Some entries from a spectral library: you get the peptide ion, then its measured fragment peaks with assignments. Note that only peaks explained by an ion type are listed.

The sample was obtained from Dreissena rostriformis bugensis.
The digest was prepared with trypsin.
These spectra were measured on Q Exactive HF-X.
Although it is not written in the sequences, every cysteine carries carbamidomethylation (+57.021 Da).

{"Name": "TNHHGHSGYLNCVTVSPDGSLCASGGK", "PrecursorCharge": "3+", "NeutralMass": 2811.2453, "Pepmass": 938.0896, "Mz": [129.102, 147.113, 213.087, 348.188, 353.158, 419.227, 496.206, 524.739, 552.751, 568.254, 579.255, 609.774, 681.277, 684.292, 689.790, 692.341, 739.323, 780.842, 789.842, 830.377, 836.395, 951.423, 991.417, 1030.469, 1048.471, 1104.497, 1135.505, 1218.550, 1234.566, 1335.621], "int": [30, 12, 10, 12, 14, 13, 20, 17, 12, 9, 25, 37, 13, 15, 52, 11, 19, 60, 13, 10, 35, 16, 13, 15, 100, 14, 75, 14, 20, 24], "label": ["y1-H2O", "y1", "int. PD", "y4", "b3", "y5", "b9^2", "y11^2", "b10^2", "y12^2", "y6", "b11^2", "b12-NH3^2", "b6", "b12^2", "y7", "b13^2", "b14-H2O^2", "b14^2", "b15-H2O^2", "y9", "y10", "b9", "y11-H2O", "y11", "b10", "y12", "b11", "y13", "y14"]}
Chance of being right: 99%